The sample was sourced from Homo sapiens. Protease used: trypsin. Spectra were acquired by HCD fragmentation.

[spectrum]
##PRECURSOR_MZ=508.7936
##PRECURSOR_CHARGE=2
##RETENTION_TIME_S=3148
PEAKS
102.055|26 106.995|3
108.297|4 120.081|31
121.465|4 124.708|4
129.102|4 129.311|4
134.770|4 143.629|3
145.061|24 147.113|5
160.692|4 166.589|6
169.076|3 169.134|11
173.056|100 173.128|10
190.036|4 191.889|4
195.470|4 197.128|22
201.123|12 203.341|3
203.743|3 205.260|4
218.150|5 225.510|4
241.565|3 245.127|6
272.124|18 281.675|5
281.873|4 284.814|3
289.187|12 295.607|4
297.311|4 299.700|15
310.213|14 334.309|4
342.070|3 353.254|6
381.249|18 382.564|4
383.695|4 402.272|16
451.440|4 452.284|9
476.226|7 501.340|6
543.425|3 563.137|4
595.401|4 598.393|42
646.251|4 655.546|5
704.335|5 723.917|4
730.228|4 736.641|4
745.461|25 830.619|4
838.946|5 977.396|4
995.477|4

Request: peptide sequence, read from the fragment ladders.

The 2+ precursor ion, m/z 508.7936, has neutral mass 1015.573 Da.

The y series goes from the C-terminus, and its starting value is water plus a proton (19.018):
y1 147.113: +128.095 = K
y2 218.150: +71.037 = A
y3 289.187: +71.037 = A
y4 402.272: +113.085 = L/I
y5 501.340: +99.068 = V
y6 598.393: +97.053 = P
y7 745.461: +147.068 = F
Step from the final y ion to the whole peptide (MH+): 271.12 = a mass that would fit D + R

From a start of one proton (1.007), the b ions read from the N-terminal end:
b? 173.056: +172.049 = a mass that would fit D + G
b? 272.124: +99.068 = V

From these steps alone: [172.049 Da]VFPVLAAK. L = Leu or Ile.

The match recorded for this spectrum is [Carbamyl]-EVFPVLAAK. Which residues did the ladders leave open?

172.049 Da is [Carbamyl]-E, whose residues add up to 172.048.
Peptide mass: 1015.570 Da (calculated).

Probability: 99%
Labelled peaks:
147.113 y1
218.150 y2
289.187 y3
402.272 y4
501.340 y5
598.393 y6
299.700 y6^2
745.461 y7
173.056 b1
272.124 b2
129.102 y1-H2O
201.123 y2-NH3
145.061 a1
169.134 internal PV-CO
197.128 internal PV
245.127 internal FP
310.213 internal PVL
381.249 internal PVLA
452.284 internal PVLAA
102.055 imm. E
120.081 imm. F